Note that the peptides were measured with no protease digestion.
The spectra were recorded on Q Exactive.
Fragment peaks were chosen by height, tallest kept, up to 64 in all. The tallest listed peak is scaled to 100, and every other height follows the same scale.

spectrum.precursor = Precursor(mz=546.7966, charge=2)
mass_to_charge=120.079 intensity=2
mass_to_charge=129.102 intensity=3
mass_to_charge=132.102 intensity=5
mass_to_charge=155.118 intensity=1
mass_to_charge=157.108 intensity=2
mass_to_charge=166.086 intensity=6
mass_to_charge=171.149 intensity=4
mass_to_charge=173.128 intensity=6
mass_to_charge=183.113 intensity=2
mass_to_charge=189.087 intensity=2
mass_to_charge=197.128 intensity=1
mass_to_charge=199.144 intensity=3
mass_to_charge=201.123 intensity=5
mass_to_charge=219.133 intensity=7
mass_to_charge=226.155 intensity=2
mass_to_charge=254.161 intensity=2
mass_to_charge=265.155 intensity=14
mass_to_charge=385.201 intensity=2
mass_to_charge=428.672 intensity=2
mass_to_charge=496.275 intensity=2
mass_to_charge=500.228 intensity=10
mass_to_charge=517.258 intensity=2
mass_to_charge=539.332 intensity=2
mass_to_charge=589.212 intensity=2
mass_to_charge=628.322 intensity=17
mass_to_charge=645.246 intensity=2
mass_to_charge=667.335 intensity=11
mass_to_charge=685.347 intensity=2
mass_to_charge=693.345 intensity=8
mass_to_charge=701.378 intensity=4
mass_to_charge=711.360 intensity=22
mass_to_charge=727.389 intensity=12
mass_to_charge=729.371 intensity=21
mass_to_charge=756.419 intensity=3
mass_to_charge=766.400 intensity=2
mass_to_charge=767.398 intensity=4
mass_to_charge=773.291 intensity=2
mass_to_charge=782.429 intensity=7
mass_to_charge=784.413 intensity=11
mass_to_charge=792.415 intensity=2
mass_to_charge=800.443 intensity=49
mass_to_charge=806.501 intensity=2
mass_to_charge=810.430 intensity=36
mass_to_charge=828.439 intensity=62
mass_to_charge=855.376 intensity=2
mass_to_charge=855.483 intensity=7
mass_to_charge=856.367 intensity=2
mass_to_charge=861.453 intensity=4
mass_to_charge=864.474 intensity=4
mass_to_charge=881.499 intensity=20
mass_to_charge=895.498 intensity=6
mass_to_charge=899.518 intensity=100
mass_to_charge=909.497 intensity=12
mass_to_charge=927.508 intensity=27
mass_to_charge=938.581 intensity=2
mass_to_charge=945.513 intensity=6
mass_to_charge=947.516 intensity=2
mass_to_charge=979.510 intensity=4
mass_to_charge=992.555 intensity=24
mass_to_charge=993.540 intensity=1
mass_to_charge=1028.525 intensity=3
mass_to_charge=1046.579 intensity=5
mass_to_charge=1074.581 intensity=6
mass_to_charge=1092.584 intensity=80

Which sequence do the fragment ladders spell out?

The precursor m/z of 546.7966 at charge 2+ translates to a neutral mass of 1091.579 Da.

From a start of one proton (1.007), the b ions read from the N-terminal end:
b2 254.161: +253.154 = a gap (could be P + R, in either order)
b3 385.201: +131.040 = M
b4 500.228: +115.027 = D
b5 628.322: +128.094 = K
b6 729.371: +101.049 = T
b7 828.439: +99.068 = V
b8 927.508: +99.069 = V
Mass difference, last b ion to MH+ minus H2O: 147.07 = F

These singly charged ions give only part of the sequence: [253.154 Da]MDKTVVF.

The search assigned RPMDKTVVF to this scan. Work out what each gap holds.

253.154 = RP (calculated 253.154)
The whole peptide comes to 1091.580 Da, against 1091.579 measured.

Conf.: 99%
Peak identities: 120.079 [imm F]; 166.086 [y1]; 254.161 [b2]; 265.155 [y2]; 385.201 [b3]; 500.228 [b4]; 628.322 [b5]; 701.378 [a6]; 711.360 [b6-H2O]; 729.371 [b6]; 800.443 [a7]; 810.430 [b7-H2O]; 828.439 [b7]; 899.518 [a8]; 909.497 [b8-H2O]; 927.508 [b8]; 1092.584 [prec]